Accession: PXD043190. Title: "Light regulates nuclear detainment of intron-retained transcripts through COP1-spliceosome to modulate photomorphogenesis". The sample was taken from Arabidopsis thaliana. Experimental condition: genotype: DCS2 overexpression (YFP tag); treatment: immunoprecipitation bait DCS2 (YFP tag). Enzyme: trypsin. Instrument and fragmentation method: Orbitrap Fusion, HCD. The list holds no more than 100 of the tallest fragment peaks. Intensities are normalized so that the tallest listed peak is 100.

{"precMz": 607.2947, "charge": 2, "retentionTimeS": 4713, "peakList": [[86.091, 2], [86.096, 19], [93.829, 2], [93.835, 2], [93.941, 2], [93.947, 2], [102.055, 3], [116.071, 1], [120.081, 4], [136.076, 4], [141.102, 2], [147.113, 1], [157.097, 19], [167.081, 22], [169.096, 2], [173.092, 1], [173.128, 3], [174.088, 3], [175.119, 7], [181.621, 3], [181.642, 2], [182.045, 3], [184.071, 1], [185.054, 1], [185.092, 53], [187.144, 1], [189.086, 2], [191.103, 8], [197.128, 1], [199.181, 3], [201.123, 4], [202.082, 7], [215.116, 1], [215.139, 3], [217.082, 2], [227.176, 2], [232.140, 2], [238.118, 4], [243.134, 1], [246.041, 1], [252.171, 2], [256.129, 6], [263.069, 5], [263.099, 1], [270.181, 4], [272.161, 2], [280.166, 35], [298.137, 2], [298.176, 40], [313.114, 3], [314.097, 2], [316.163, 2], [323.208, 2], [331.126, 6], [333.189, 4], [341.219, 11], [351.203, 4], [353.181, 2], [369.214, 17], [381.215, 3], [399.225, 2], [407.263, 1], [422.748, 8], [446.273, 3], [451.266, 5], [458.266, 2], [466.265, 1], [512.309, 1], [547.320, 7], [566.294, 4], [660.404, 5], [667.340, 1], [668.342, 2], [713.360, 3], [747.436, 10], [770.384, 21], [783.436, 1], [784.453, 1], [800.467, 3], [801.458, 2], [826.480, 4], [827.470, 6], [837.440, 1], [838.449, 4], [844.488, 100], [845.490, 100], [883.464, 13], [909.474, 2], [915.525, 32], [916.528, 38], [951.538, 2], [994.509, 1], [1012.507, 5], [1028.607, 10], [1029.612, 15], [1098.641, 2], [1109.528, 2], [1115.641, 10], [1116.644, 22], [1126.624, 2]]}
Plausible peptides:
1. NSELGFDYLR (fairly confident, 90%)
Molecular formula: C54H80N14O18
Intensity explained: 14%
Bonds covered: 7 of 9
Specificity: one end was not made by the enzyme
Order not fixed by the main ion series: N1-S2, Y8-L9
Assigned peaks: 770.38 -> y6; 86.10 -> imm. L/I; 883.46 -> y7; 175.12 -> y1; 202.08 -> b2; 331.13 -> b3; 1012.51 -> y8; 451.27 -> y3; 566.29 -> y4; 120.08 -> imm. F; 136.08 -> imm. Y; 313.11 -> b3-H2O; 174.09 -> a2; 713.36 -> y5; 102.06 -> imm. E; 314.10 -> b3-NH3; 185.05 -> b2-NH3; 994.51 -> y8-H2O; 184.07 -> b2-H2O